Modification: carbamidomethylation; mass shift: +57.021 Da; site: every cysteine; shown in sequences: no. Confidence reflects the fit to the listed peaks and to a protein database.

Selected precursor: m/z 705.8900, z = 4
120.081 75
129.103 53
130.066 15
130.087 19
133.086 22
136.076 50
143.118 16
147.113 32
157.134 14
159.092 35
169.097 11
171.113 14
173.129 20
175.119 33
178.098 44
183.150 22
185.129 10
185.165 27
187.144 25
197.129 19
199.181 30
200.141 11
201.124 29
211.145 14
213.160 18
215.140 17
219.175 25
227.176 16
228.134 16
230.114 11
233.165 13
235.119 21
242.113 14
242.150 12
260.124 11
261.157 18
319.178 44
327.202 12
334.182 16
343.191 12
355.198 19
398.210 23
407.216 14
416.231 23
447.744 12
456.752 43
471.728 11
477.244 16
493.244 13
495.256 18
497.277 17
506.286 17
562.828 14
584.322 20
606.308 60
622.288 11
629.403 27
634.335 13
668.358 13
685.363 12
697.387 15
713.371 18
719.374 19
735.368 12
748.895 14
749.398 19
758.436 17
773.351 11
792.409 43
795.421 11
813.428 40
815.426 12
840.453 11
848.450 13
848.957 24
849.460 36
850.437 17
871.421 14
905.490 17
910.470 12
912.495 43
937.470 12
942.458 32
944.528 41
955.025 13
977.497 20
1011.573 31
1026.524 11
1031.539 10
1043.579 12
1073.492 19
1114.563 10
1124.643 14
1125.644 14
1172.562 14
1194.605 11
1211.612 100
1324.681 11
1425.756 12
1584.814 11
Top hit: [+42.0106]-YLPPATQVVLISATLPHEILEMTNK
Confidence: fairly confident
Calculated mass: 2819.5143 Da; Matched intensity: 42%; Cleavages seen: 18 of 24; Protein match: Eukaryotic initiation factor 4A-III (EIF4A3, P38919); Residues: 207-231; Protein's organism: Homo sapiens; Measured neutral mass: 2819.531 Da; Order not shown by the fragments: Y1-T6, M22-T23
Identified fragments:
mz,ion
129.103,y1-H2O
130.087,y1-NH3
136.076,imm. Y
147.113,y1
242.113,int. SAT-H2O
260.124,int. SAT
261.157,y2
327.202,int. QVV
398.210,b3-H2O
477.244,int. LPHE
493.244,y4
495.256,b4-H2O
606.308,y10 2+
622.288,y5
685.363,b6
713.371,y12 2+
719.374,int. PHEILE
735.368,y6
748.895,y13 2+
749.398,y13 2+ isotope
792.409,y14 2+
813.428,b7
840.453,y15-NH3 2+
848.450,y7
848.957,y15 2+
849.460,y15 2+ isotope
905.490,y16 2+
912.495,b8
955.025,y17 2+
977.497,y8
1043.579,b19 2+
1114.563,y9
1124.643,b10
1125.644,b10 isotope
1194.605,y10-NH3
1211.612,y10
1324.681,y11
1425.756,y12

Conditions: The biological material was derived from Homo sapiens. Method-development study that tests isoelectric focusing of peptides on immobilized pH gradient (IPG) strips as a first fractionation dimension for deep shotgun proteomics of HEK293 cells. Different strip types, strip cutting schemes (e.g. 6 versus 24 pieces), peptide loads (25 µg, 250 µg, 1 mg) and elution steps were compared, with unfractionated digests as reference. Experimental condition: run type: fraction series; strain: HEK293; material: cells; dose: 250 µg peptide; fraction: 06. Digestion of the proteins employed trypsin. Precursors were fragmented using HCD.